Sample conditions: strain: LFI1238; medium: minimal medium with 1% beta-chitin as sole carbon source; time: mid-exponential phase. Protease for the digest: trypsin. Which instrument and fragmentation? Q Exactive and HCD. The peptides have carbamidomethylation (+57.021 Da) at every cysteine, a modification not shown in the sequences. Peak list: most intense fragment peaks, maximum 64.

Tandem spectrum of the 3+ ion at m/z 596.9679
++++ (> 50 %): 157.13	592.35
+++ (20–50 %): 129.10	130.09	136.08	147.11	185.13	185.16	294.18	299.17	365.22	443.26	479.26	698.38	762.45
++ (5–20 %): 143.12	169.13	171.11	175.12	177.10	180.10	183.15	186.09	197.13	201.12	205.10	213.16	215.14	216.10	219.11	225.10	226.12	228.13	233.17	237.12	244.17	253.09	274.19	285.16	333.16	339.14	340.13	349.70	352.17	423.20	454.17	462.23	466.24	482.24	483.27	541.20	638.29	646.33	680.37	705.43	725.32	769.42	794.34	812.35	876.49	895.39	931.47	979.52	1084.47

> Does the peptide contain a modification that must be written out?
No.

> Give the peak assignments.
147.11: y1, 294.18: y2, 365.22: y3, 479.26: y4, 592.35: y5, 705.43: y6, 762.45: y7, 876.49: y8, 185.13: b2, 299.17: b3, 638.29: b6, 725.32: b7, 812.35: b8, 1084.47: b11, 129.10: y1-H2O, 130.09: y1-NH3, 462.23: y4-NH3, 794.34: b8-H2O, 895.39: b9-H2O, 157.13: a2, 143.12: int GL-CO, 171.11: int GL, 186.09: int NA, 216.10: int TN, 219.11: int AF, 225.10: int SH, 228.13: int IN, 253.09: int HD, 285.16: int NGL, 333.16: int NAF, 339.14: int NSH, 340.13: int SHD, 454.17: int NSHD

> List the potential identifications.
AINSHDSSTNGLINAFK, probability 0.99

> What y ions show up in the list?
y1, y2, y3, y4, y5, y6, y7 and y8.

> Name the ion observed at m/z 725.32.
Identity of m/z 725.32: b7 - the first 7 residues (AINSHDS), charge 1+.